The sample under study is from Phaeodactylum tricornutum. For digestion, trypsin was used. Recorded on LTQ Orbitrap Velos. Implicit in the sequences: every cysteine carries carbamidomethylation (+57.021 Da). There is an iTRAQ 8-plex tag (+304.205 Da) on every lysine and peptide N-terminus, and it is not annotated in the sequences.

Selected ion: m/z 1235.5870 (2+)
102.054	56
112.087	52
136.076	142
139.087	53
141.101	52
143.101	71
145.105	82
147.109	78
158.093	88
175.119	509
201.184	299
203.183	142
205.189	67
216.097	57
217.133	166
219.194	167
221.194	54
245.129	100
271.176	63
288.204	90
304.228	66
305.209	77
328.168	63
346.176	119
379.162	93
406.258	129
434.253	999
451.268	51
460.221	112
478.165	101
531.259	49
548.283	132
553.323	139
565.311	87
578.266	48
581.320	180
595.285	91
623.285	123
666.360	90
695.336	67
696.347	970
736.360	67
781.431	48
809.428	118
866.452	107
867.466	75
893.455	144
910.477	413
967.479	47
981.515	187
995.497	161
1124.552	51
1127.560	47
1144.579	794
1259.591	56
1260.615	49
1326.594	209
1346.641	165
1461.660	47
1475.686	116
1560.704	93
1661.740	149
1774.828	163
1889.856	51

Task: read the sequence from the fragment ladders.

The precursor ion at m/z 1235.5870 carries charge 2+, so its neutral mass is 2469.159 Da.

y ladder (C-terminus first), start = water + proton (19.018):
y1 175.119: +156.101 = R
y2 288.204: +113.085 = L/I
y3 451.268: +163.064 = Y
y4 565.311: +114.043 = N
y5 666.360: +101.049 = T
y7 910.477: +244.117 = a mass that would fit F + P, or L/I + M
y8 981.515: +71.038 = A
y9 1144.579: +163.064 = Y
y10 1259.591: +115.012 = D
y11 1346.641: +87.050 = S
y12 1475.686: +129.045 = E
y14 1661.740: +186.054 = a mass that would fit A + D, or E + G
y15 1774.828: +113.088 = L/I
y16 1889.856: +115.028 = D
Step from the last y ion to MH+: 580.31 = a mass that would fit E + F, after taking off the terminal +304.21

Reading the b ions from the N-terminus, with a proton (1.007) as the start:
b1 434.253: +433.246 = E with the terminal +304.21
b2 581.320: +147.067 = F
b3 696.347: +115.027 = D
b4 809.428: +113.081 = L/I
b5 866.452: +57.024 = G
b6 995.497: +129.045 = E
b7 1124.552: +129.055 = E
b9 1326.594: +202.042 = a mass that would fit D + S
b11 1560.704: +234.110 = a mass that would fit A + Y, or F + S, or H + P

Together the steps give EFDLGEESDYA<244.117>TNYLR, with each open stretch written as its mass. L stands for leucine or isoleucine, which have the same mass.

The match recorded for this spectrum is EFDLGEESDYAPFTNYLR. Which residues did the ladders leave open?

244.117 = PF (calculated 244.121)
The peptide's calculated mass is 2469.164 Da.

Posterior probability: 99%
Interpreted peaks:
* 175.119 = y1+
* 288.204 = y2+
* 451.268 = y3+
* 565.311 = y4+
* 666.360 = y5+
* 910.477 = y7+
* 981.515 = y8+
* 1144.579 = y9+
* 1259.591 = y10+
* 1346.641 = y11+
* 1475.686 = y12+
* 1661.740 = y14+
* 1774.828 = y15+
* 1889.856 = y16+
* 434.253 = b1+
* 581.320 = b2+
* 696.347 = b3+
* 809.428 = b4+
* 866.452 = b5+
* 995.497 = b6+
* 1124.552 = b7+
* 1326.594 = b9+
* 1560.704 = b11+
* 158.093 = y1-NH3+
* 271.176 = y2-NH3+
* 548.283 = y4-NH3+
* 893.455 = y7-NH3+
* 1127.560 = y9-NH3+
* 406.258 = a1+
* 553.323 = a2+
* 216.097 = internal TN
* 217.133 = internal PF-CO
* 245.129 = internal PF
* 328.168 = internal PFT-H2O
* 346.176 = internal PFT
* 379.162 = internal TNY
* 460.221 = internal PFTN
* 623.285 = internal PFTNY
* 102.054 = E immonium
* 112.087 = R-NH3 immonium
* 136.076 = Y immonium